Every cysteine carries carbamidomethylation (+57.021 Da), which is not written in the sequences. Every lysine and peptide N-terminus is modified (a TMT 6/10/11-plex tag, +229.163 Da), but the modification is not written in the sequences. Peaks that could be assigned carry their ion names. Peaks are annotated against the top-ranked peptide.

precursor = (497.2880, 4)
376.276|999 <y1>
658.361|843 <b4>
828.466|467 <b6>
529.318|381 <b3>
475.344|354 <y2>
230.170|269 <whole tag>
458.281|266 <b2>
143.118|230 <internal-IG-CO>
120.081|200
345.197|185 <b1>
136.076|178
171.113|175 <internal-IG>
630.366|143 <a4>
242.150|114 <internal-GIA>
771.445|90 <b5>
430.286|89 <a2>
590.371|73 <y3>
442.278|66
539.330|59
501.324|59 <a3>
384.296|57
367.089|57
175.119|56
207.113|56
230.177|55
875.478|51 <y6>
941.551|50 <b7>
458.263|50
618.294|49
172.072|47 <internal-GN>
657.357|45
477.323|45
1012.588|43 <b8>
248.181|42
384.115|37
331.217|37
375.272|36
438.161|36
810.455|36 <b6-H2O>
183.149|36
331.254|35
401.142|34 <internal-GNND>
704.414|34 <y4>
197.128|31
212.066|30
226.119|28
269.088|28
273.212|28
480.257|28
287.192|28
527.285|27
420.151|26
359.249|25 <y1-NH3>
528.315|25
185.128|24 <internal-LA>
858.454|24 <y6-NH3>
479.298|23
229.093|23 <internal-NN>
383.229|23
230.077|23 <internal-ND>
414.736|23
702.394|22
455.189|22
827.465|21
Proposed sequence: DLAEIGIAVGNNDVK (high, 99%)
Modifications: only the fixed ones | Chemical formula: C81[13C]8H150N20[15N]2O28 | Theoretical neutral mass: 1985.1199 Da | From protein: Kinesin-1 heavy chain (KIF5B, P33176) | Species: Homo sapiens | Observed mass: 1985.123 Da | Order not shown by the fragments: G10-N11

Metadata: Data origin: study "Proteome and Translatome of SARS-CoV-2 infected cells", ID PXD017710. The sample was taken from Homo sapiens. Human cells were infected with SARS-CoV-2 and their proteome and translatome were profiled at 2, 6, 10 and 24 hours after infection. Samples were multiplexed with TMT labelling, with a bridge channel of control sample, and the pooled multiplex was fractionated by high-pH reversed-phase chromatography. Sample conditions: run type: fraction series; material: cells; fraction: 4. For digestion, trypsin was used. Spectra were acquired by HCD fragmentation; the instrument was Q Exactive HF.